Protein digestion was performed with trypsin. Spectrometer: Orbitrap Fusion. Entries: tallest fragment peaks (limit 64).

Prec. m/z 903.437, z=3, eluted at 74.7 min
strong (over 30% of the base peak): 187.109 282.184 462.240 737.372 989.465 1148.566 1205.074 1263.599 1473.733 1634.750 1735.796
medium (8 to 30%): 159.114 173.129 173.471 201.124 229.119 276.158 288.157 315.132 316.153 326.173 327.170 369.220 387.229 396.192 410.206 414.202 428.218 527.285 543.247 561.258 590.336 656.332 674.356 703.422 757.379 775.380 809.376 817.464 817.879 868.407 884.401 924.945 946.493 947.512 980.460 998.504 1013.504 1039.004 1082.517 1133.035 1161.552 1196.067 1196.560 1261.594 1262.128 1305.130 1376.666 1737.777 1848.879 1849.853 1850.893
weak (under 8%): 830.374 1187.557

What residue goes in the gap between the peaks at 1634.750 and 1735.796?
The difference is 101.046, which corresponds to threonine (T), residue mass 101.048.

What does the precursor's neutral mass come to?
The expression (m/z − 1.00728) × 3 evaluates to 2707.289 Da.

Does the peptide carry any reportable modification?
Modified: yes (carboxymethylation on C12).

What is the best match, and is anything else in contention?
- VSISGTSVELTC(+58.01)PLDSDENLKWEK 99%

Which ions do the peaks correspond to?
a2 (159.114) | internal-SI-CO (173.129) | b2 (187.109) | internal-SI (201.124) | internal-VE (229.119) | y2 (276.158) | b3-H2O (282.184) | internal-SIS (288.157) | internal-SVE (316.153) | internal-PLD (326.173) | b4-H2O (369.220) | b4 (387.229) | y3 (462.240) | b6-H2O (527.285) | y4 (590.336) | y5 (703.422) | y12++ (737.372) | y13-NH3++ (809.376) | y6 (817.464) | y13++ (817.879) | y14++ (868.407) | y15++ (924.945) | y16-H2O++ (980.460) | y16++ (989.465) | y17++ (1039.004) | y18++ (1082.517) | y19++ (1133.035) | y9 (1148.566) | y20++ (1161.552) | y21-H2O++ (1196.067) | y21-NH3++ (1196.560) | y21++ (1205.074) | y10 (1263.599) | y23++ (1305.130) | y11 (1376.666) | y12 (1473.733) | y13 (1634.750) | y14 (1735.796) | y15 (1848.879)